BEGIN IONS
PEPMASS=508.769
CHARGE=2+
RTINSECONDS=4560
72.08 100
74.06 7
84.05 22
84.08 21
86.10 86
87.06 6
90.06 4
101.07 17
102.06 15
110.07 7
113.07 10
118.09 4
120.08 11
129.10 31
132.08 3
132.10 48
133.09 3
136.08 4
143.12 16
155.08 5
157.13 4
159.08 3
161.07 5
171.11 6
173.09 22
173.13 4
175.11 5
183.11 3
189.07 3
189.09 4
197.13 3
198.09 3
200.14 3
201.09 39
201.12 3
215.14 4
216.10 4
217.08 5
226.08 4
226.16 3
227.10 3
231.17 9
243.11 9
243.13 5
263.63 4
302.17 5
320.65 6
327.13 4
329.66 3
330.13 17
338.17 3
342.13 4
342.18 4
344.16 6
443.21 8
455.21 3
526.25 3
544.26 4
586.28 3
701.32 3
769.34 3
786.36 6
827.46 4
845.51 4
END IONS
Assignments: 132.10 y1 +L; 231.17 y2 +V; 201.09 b2 +AE; 330.13 b3 +E; 443.21 b4 +L; 544.26 b5 +T; 786.36 b7 +NQ; 526.25 b5-H2O; 769.34 b7-NH3; 173.09 a2; 197.13 int LT-H2O; 198.09 int TN-H2O; 215.14 int LT; 216.10 int TN; 243.11 int NQ; 243.13 int EL; 342.18 int NQV; 344.16 int TNQ; 72.08 immonium V; 74.06 immonium T; 84.05 immonium E-H2O; 86.10 immonium L/I; 87.06 immonium N; 101.07 immonium Q; 102.06 immonium E
Rank 1: AEELTNQVL
Match probability: 0.99
Other candidates: none
Matched intensity: 67%; Bonds covered: 6 of 8; From protein: Arf-GAP with Rho-GAP domain, ANK repeat and PH domain-containing protein 3 (ARAP3, Q8WWN8); Neutral mass: 1015.523 Da; Residues whose order the peaks leave open: A1-E2, N6-Q7

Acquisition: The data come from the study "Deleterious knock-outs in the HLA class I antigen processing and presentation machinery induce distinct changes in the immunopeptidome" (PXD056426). The sample analysed here came from Homo sapiens. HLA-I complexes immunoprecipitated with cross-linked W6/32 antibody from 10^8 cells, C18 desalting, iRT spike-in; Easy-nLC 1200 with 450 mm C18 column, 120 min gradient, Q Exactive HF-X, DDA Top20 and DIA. Sample details: strain: HAP1; material: cultured cells; extract: HLA class I immunopeptides (W6/32 immunoprecipitation). Keep in mind that nobody digested this sample with a protease before measuring it. Fragmented by HCD.